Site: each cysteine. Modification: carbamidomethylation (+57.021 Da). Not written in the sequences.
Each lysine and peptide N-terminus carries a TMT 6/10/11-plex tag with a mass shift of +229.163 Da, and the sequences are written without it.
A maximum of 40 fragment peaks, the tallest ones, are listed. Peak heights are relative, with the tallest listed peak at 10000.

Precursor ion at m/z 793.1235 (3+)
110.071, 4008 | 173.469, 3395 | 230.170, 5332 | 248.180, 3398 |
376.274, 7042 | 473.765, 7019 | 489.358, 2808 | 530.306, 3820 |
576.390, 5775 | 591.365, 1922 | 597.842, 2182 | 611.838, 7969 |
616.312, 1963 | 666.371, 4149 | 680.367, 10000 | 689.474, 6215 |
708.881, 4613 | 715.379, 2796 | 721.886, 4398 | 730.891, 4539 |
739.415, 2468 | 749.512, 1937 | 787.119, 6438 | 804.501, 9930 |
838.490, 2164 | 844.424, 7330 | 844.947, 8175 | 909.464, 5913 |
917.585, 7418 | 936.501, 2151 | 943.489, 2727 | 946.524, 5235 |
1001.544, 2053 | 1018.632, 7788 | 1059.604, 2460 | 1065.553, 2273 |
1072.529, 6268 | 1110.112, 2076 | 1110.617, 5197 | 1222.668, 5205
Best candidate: DKEDLYHTIDLSLK (0.99)
Elemental formula: C99[13C]12H180N21[15N]3O32
Monoisotopic mass: 2376.3509 Da
Mass error: -0.9 ppm
Bonds covered: 10 of 13
From protein: J domain-containing protein (CTHT_0065710, G0SGB3)
Protein positions: 283-296
Fragment assignments: b7²⁺ 680.367 | y5 804.501 | b10²⁺ 844.947 | b6²⁺ 611.838 | y7 1018.632 | y6 917.585 | y1 376.274 | b4²⁺ 473.765 | parent-H2O³⁺ 787.119 | y4 689.474 | y3 576.390 | intact tag 230.170 | b4 946.524 | b6 1222.668 | b8²⁺ 730.891 | b8-H2O²⁺ 721.886 | imm H 110.071 | b5²⁺ 530.306 | y2 489.358 | b5 1059.604 | b13²⁺ 1001.544

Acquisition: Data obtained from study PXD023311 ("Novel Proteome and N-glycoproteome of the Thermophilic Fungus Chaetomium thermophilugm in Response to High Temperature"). Sample species: Thermochaetoides thermophila. Sample conditions: strain: CGMCC 3.17990; material: mycelium; medium: CCM medium; time: 3 days growth; temperature: 30, 50 and 55 °C mixed in one TMT set; fraction: 2. The proteins had been digested by trypsin. Run on Q Exactive Plus, fragmented with HCD.